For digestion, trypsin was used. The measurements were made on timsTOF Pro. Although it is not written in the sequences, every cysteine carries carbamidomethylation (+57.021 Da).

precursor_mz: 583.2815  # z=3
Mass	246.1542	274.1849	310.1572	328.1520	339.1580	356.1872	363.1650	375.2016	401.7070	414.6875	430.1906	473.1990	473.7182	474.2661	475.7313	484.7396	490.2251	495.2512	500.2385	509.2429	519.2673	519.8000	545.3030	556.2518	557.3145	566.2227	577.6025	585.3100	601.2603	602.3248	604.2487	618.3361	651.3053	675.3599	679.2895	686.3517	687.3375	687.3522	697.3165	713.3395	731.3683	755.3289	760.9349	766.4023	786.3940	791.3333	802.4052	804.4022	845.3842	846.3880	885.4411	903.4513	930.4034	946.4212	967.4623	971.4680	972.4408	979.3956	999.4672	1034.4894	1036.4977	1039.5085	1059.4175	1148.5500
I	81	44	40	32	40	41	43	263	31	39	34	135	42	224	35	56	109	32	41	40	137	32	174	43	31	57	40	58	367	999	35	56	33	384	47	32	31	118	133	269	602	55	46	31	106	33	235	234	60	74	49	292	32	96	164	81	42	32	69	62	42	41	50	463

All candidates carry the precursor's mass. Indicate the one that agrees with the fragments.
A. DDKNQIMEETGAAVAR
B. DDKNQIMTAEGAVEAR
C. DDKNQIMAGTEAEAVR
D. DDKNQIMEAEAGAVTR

B. Ion types: b and y; matched: 6 for A, 16 for B, 8 for C and 5 for D.

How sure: 0.99
Identified fragments:
y(2)	246.1542
y(3)	375.2016
y(8) 2+	401.7070
b(4)	473.1990
b(8) 2+	473.7182
y(4)	474.2661
b(9)-H2O 2+	500.2385
b(9) 2+	509.2429
y(5)	545.3030
p-NH3 3+	577.6025
b(5)	601.2603
y(6)	602.3248
b(6)-NH3	697.3165
y(7)	731.3683
y(8)	802.4052
b(7)	845.3842
y(9)-H2O	885.4411
y(9)	903.4513
b(8)	946.4212
b(9)-H2O	999.4672
y(10)	1034.4894